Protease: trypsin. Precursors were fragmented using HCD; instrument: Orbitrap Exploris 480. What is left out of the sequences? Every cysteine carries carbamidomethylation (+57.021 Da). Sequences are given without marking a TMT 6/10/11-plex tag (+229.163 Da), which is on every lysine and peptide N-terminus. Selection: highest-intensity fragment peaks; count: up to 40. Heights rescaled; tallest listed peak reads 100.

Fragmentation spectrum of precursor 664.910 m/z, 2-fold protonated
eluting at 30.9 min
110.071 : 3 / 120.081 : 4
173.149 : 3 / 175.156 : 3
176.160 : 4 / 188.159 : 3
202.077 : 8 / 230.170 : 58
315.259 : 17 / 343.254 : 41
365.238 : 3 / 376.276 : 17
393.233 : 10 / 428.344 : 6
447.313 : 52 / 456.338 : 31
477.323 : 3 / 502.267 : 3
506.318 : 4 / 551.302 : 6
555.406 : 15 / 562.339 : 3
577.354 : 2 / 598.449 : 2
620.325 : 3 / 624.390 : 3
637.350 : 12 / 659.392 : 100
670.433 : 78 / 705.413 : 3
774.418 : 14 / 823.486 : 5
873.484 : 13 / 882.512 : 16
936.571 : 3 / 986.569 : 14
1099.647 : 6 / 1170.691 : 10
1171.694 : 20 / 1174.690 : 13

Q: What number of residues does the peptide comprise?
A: A total of 8 residues.

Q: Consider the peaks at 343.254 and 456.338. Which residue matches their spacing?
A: The two peaks differ by 113.084; this matches leucine or isoleucine (L/I), residue mass 113.084.

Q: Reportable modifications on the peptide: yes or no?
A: No, none to report.

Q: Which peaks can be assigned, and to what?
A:
- 376.276: y1
- 447.313: y2
- 562.339: y3
- 659.392: y4
- 774.418: y5
- 873.484: y6
- 986.569: y7
- 343.254: b1
- 456.338: b2
- 555.406: b3
- 670.433: b4
- 882.512: b6
- 315.259: a1
- 428.344: a2
- 230.170: cleaved tag

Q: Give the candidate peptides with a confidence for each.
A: LIVDPDAK 99%

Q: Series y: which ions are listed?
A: y1, y2, y3, y4, y5, y6 and y7.

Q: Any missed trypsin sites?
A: Count: 0.

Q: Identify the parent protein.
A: Proline--tRNA ligase (proS, A0A1Z3VYB5, Chryseobacterium indologenes), residues 106 to 113; the same sequence is also encoded elsewhere (other genes: 1).

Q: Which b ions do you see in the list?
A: b1, b2, b3, b4 and b6.